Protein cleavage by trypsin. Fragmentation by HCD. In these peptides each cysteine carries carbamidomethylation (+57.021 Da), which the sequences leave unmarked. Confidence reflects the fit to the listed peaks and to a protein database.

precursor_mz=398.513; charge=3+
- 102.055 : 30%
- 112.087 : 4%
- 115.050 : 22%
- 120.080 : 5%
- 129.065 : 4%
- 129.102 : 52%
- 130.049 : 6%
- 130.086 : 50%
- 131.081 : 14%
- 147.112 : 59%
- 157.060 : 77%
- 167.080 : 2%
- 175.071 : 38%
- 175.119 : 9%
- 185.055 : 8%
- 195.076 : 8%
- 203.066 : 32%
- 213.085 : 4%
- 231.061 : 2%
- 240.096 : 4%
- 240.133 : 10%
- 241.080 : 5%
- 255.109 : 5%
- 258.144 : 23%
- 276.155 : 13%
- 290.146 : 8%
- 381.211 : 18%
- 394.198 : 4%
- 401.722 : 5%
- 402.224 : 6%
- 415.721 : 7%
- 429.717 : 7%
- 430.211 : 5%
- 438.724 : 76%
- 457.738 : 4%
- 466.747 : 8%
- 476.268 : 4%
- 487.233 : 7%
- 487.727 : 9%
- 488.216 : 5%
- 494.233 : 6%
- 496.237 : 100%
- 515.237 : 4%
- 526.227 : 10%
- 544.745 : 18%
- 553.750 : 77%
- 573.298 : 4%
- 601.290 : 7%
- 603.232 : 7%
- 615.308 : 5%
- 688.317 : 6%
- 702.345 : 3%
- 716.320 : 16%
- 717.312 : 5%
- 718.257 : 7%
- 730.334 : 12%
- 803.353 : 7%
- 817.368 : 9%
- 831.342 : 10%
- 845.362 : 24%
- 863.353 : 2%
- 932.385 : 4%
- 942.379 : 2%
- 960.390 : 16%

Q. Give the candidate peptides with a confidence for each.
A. SDDN[+0.9840]RESLEK
Conf.: 99%
Other contenders: none close

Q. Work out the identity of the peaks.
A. 102.06 = Imm-E, 112.09 = Imm-R-NH3, 129.10 = y1-H2O, 130.09 = y1-NH3, 147.11 = y1, 175.07 = a2, 185.06 = b2-H2O, 203.07 = b2, 231.06 = internal-DD, 258.14 = y2-H2O, 276.16 = y2, 381.21 = y6++, 429.72 = y7-H2O++, 430.21 = y7-NH3++, 438.72 = y7++, 476.27 = y4, 487.23 = y8-H2O++, 487.73 = y8-NH3++, 496.24 = y8++, 544.75 = y9-H2O++, 553.75 = y9++, 718.26 = b6